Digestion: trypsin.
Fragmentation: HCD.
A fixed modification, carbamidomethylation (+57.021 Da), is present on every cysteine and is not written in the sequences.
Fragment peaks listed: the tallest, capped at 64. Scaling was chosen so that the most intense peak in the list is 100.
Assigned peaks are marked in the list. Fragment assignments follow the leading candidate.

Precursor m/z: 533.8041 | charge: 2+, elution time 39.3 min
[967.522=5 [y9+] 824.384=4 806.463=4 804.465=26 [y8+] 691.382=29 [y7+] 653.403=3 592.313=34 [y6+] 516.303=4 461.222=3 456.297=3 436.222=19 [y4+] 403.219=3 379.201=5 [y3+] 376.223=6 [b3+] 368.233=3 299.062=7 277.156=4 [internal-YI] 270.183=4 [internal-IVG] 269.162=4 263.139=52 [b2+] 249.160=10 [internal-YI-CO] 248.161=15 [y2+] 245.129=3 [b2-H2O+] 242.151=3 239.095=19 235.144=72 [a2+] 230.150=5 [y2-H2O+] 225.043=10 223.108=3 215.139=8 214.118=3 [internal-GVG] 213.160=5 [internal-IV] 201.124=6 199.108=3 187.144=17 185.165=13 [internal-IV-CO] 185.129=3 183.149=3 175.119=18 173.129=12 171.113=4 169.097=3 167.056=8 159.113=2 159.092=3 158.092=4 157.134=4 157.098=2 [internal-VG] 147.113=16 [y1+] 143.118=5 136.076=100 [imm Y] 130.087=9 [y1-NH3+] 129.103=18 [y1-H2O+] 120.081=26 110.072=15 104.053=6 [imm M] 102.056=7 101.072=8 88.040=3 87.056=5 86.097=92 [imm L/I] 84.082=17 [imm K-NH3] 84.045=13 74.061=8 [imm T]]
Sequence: VYIVGVGMTK
Assignment confidence: 99%
Alternative assignments: n/a
Formula: C49H83N11O13S | Monoisotopic mass: 1065.5893 Da | Precursor mass error: +4.1 ppm | Intensity explained: 70% | Residues the ladder does not order: G5-V6